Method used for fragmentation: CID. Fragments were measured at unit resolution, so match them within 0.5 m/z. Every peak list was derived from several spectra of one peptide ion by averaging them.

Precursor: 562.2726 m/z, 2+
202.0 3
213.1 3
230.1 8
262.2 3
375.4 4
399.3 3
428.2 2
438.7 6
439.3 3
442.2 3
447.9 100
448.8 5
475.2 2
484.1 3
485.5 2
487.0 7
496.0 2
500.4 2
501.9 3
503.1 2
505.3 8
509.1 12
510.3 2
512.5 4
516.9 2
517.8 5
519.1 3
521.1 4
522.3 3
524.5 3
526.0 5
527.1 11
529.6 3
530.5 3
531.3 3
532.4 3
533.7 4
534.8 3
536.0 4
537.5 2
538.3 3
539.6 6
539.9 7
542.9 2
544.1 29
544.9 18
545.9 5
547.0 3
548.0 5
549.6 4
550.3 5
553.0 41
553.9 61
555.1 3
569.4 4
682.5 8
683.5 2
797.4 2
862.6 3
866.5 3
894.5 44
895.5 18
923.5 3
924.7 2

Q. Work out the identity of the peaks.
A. b(2)-17 at 213.1, b(2) at 230.1, y(2) at 262.2, b(4) at 442.2, y(8)^2 at 447.9, y(9)^2 at 505.3, y(4) at 512.5, b(5)-17 at 538.3, precursor-18^2 at 553.0, y(5) at 569.4, y(6) at 682.5, y(6)+i at 683.5, y(7) at 797.4, b(8) at 862.6, y(8) at 894.5, y(8)+i at 895.5

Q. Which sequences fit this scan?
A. NDPDLGLHDK
Conf.: secure
Other possibilities: n/a

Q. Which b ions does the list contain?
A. b2, b4 and b8.

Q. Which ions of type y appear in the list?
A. y2, y4, y5, y6, y7, y8 and y9.